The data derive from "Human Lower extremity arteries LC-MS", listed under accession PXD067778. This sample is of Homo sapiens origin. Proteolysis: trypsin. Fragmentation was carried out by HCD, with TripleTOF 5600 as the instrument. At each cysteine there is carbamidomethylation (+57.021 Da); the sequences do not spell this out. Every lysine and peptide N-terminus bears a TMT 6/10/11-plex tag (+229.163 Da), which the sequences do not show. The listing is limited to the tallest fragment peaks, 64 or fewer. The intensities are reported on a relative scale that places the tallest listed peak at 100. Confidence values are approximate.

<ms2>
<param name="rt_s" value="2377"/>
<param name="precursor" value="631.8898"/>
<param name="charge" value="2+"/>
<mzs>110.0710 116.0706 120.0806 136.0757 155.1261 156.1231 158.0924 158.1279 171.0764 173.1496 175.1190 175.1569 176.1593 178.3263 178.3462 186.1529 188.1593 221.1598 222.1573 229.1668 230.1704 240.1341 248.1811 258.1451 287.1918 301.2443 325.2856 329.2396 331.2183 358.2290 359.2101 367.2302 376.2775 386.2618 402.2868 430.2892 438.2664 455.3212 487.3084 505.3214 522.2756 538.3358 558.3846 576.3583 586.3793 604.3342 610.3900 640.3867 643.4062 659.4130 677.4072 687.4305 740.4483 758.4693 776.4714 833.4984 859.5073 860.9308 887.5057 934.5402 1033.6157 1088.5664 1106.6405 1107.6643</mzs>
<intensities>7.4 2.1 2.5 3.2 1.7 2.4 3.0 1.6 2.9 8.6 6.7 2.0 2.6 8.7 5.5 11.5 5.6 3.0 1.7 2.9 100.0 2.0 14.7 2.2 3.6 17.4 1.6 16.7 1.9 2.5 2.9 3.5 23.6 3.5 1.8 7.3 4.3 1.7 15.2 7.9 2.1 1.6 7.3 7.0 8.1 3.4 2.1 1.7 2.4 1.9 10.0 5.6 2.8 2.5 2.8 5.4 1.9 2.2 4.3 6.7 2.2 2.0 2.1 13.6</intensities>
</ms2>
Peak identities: 230.1704 intact tag, 240.1341 int(TGV-H2O), 258.1451 int(TGV), 301.2443 a1, 329.2396 b1, 376.2775 y1, 430.2892 b2, 487.3084 b3, 505.3214 y2, 558.3846 a4, 576.3583 y3, 586.3793 b4, 677.4072 y4, 687.4305 b5, 740.4483 b6-H2O, 758.4693 b6, 776.4714 y5, 833.4984 y6, 859.5073 a7, 887.5057 b7, 934.5402 y7
ID: VTGVTAEK [very high, 99%]
Matched intensity: 61% | Backbone bonds with an ion: 7 of 7 | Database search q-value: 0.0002 | Species: Homo sapiens | Precursor neutral mass: 1261.765 Da